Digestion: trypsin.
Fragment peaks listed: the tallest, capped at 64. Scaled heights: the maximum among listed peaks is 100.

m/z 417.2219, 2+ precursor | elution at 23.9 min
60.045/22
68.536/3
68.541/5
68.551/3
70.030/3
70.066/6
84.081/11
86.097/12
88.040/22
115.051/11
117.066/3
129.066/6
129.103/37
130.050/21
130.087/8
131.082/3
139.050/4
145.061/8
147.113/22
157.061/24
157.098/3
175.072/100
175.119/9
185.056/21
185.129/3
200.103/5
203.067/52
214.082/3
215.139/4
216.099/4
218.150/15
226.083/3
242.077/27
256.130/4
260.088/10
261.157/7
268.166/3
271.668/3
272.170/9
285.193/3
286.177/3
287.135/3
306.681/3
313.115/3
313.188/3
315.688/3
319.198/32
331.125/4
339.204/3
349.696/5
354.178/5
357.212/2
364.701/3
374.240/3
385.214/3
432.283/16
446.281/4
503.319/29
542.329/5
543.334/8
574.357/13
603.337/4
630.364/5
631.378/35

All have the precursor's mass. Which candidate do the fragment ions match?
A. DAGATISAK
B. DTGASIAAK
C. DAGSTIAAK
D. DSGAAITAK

D, sequence DSGAAITAK.

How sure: firm
What each peak is: imm S 60.045, imm K-NH3 84.081, imm L/I 86.097, a1 88.040, int. SG-CO 117.066, int. GA 129.066, y1-H2O 129.103, y1-NH3 130.087, int. SG 145.061, y1 147.113, a2 175.072, b2-H2O 185.056, int. AI 185.129, int. GAA 200.103, b2 203.067, int. IT 215.139, int. SGA 216.099, y2 218.150, b3-H2O 242.077, b3 260.088, int. AIT-H2O 268.166, int. AIT 286.177, int. SGAA 287.135, b4-H2O 313.115, int. GAAI 313.188, y3 319.198, b4 331.125, int. AAIT 357.212, y4 432.283, y5 503.319, y6 574.357, y7 631.378